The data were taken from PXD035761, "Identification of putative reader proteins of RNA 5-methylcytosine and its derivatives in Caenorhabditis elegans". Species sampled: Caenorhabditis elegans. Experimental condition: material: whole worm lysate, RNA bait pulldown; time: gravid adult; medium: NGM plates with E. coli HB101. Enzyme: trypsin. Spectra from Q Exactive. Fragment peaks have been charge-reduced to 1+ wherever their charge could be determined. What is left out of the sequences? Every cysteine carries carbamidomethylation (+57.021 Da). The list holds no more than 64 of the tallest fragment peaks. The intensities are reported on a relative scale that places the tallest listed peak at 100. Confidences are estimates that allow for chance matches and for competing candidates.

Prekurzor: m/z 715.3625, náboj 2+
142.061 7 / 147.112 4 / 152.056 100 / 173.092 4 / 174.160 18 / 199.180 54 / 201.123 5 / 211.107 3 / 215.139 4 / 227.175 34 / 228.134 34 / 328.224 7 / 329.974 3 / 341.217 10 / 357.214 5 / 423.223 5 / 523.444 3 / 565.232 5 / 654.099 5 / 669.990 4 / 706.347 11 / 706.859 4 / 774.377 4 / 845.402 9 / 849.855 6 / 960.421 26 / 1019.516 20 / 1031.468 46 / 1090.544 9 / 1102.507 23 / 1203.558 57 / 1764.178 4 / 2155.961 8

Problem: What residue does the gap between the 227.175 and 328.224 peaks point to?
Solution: That is a gap of 101.049, so it matches threonine (T) (residue mass 101.048).

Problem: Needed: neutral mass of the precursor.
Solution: Computed: 1428.710 Da. Method: (m/z − 1.00728) × 2.

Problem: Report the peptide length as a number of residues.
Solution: Its length is 13 residues.

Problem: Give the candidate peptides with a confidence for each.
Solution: LLTAADASTYFEK
Certainty: confident
Also possible: nothing close

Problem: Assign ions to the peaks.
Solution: y1 at 147.112; internal-TA at 173.092; a2 at 199.180; internal-LT at 215.139; b2 at 227.175; b3 at 328.224; internal-LTAA at 357.214; y3 at 423.223; p-H2O++ at 706.347; p-NH3++ at 706.859; y6 at 774.377; y7 at 845.402; y8 at 960.421; y9 at 1031.468; y10 at 1102.507; y11 at 1203.558

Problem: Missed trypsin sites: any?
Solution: Count: 0.

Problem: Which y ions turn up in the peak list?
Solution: y1, y3, y6, y7, y8, y9, y10 and y11.

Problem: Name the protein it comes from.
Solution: WD_REPEATS_REGION domain-containing protein (thoc-3, P91867), residues 13 to 25.

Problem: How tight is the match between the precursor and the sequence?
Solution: Error -2.2 ppm vs. calculated m/z 715.3641.